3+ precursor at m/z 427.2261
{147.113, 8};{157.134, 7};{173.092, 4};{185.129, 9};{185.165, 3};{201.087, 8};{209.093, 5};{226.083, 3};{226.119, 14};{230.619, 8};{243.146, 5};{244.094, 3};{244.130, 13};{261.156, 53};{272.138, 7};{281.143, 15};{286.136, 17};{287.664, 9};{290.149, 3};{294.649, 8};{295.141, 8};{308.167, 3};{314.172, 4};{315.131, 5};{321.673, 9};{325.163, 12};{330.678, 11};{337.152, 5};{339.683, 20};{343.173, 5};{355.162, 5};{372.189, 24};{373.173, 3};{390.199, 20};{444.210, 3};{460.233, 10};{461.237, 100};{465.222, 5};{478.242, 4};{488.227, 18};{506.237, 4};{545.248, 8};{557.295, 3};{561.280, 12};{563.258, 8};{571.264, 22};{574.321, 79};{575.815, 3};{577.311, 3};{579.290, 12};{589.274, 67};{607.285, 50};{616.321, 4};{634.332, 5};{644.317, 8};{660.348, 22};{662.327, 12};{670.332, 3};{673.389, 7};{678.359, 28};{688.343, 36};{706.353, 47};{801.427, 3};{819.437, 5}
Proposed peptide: EGRYTVLAENK
Reliability: firm
PTMs: none
Molecular formula: C55H90N16O19
Calculated monoisotopic mass: 1278.6568 Da
Mass error: -0.3 ppm
Intensity explained: 72%
Observed mass: 1278.656 Da
Peak labels:
ion	m/z
y1	147.11
y2	261.16
y3	390.20
y4	461.24
y5	574.32
y5 2+	287.66
y6	673.39
y10 2+	575.82
b3	343.17
b4	506.24
b5	607.29
b6	706.35
b7	819.44
y2-H2O	243.15
y2-NH3	244.13
y3-H2O	372.19
y3-NH3	373.17
y4-NH3	444.21
y5-NH3	557.30
b3-H2O	325.16
b4-H2O	488.23
b5-H2O	589.27
b5-H2O 2+	295.14
b6-H2O	688.34
b7-H2O	801.43
a4	478.24
a5	579.29
a6	678.36
internal-LA-CO	157.13
internal-AE-CO	173.09
internal-LA	185.13
internal-AE	201.09
internal-EN-H2O	226.08
internal-EN	244.09
internal-LAE	314.17
internal-AEN	315.13

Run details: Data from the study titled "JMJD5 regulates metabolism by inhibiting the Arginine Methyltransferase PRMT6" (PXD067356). Organisms in this study: Homo sapiens and Mus musculus. Sample details: genotype: JMJD5 wild type. For digestion, trypsin was used. Spectra from Orbitrap Fusion Lumos, fragmentation method HCD.